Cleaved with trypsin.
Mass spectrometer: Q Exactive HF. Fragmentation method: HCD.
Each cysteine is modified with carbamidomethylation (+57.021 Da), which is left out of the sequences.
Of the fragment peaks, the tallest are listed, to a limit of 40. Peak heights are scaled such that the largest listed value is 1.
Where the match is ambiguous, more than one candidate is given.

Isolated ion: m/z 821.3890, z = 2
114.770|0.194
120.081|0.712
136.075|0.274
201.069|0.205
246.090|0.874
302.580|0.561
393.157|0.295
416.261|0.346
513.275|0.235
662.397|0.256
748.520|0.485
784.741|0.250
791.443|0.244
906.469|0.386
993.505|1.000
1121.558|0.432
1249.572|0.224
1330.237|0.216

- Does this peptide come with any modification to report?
  Modifications to report: none.

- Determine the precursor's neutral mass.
  Multiplying (m/z − 1.00728) by 2 gives a neutral mass of 1640.763 Da.

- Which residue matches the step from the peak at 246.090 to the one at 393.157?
  The peaks are 147.067 apart, matching phenylalanine (F) with residue mass 147.068.

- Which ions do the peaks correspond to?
  - 416.261: y3
- 662.397: y5
- 791.443: y6
- 906.469: y7
- 993.505: y8
- 1121.558: y9
- 246.090: b2
- 393.157: b3
- 120.081: F immonium

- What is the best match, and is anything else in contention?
  MNFQQSDEFVLQR (prob. 99%)

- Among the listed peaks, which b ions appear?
  b2 and b3.

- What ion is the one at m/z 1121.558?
  Peak m/z 1121.558 -> y9: the last 9 residues (QSDEFVLQR), charge 1+.

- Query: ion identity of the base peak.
  The peak at m/z 993.505 belongs to y8, i.e. the last 8 residues (SDEFVLQR), charge 1+.